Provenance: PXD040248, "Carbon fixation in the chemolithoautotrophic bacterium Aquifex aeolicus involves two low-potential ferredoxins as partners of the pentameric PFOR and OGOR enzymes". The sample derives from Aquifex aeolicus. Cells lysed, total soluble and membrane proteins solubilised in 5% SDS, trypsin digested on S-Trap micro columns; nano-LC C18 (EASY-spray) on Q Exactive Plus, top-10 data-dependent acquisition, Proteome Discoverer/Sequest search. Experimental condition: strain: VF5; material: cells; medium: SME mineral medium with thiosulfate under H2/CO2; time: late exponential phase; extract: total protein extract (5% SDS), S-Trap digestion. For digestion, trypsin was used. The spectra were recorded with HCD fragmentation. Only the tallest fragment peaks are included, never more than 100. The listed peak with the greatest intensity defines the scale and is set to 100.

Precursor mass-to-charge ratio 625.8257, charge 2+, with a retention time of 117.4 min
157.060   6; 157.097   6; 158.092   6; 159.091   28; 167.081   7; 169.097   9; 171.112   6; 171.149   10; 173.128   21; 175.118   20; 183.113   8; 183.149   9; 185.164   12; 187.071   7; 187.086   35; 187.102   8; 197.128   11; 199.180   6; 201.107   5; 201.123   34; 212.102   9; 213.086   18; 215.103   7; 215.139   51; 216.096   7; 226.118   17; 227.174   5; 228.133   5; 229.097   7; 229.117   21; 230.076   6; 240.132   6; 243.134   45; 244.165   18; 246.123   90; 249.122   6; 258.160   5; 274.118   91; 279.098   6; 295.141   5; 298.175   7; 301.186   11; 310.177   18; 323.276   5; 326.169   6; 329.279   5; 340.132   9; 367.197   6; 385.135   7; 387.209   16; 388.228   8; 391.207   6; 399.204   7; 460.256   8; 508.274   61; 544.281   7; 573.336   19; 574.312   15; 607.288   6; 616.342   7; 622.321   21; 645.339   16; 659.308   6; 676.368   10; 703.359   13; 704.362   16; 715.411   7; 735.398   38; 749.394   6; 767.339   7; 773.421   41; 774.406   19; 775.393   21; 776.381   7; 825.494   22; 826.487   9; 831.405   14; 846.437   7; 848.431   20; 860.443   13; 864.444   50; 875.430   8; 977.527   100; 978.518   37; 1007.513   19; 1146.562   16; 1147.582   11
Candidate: SWLELNPTYK
How sure: firm
PTMs: none; Explained intensity: 36%; Source protein: Tryptophan--tRNA ligase (trpS, O67115); Precursor neutral mass: 1249.637 Da; Order taken from the database: S1-W2, P7-T8, Y9-K10
Annotated peaks:
imm(W): 159.091
a2: 246.123
b2: 274.118
y2: 310.177
b3: 387.209
y4: 508.274
y5: 622.321
y6: 735.398
y7-18: 846.437
y7: 864.444
y8: 977.527
y9-17: 1146.562